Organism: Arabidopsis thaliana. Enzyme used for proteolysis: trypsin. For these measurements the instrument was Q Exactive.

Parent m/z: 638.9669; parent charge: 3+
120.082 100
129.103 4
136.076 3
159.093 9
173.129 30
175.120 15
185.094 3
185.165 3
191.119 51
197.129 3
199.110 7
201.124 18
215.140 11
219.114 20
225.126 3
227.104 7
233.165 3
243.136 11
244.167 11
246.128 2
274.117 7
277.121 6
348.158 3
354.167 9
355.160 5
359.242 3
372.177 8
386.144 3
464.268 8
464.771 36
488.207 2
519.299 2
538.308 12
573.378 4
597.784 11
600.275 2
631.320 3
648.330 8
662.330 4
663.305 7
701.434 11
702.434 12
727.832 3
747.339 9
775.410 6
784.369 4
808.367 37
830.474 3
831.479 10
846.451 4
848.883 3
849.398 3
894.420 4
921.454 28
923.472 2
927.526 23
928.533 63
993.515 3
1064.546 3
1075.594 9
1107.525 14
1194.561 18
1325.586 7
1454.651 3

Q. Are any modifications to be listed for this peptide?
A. Yes, record carbamidomethylation on C10.

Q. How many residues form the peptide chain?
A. A total of 15 residues.

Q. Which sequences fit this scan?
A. AFELEMSWIC[+57.0215]EESKR
Chance of being right: 99%

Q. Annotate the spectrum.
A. immonium F at 120.082 | immonium W at 159.093 | y1 at 175.120 | a2 at 191.119 | EL-CO internal at 215.140 | b2 at 219.114 | EL-H2O internal at 225.126 | EL internal at 243.136 | FE internal at 277.121 | b3 at 348.158 | ELE-H2O internal at 354.167 | ELE internal at 372.177 | y4 at 519.299 | y9²⁺ at 597.784 | y5 at 648.330 | y10²⁺ at 663.305 | y11²⁺ at 727.832 | y12²⁺ at 784.369 | b7 at 808.367 | y13²⁺ at 848.883 | y7 at 921.454 | b9 at 1107.525 | y9 at 1194.561 | y10 at 1325.586 | y11 at 1454.651

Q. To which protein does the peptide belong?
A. Proteasome subunit alpha type-3 (PAG1, O23715), residues 208 to 222.

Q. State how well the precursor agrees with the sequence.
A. The theoretical m/z is 638.9623, which gives an error of +7.1 ppm.

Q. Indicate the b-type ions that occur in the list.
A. b2, b3, b7 and b9.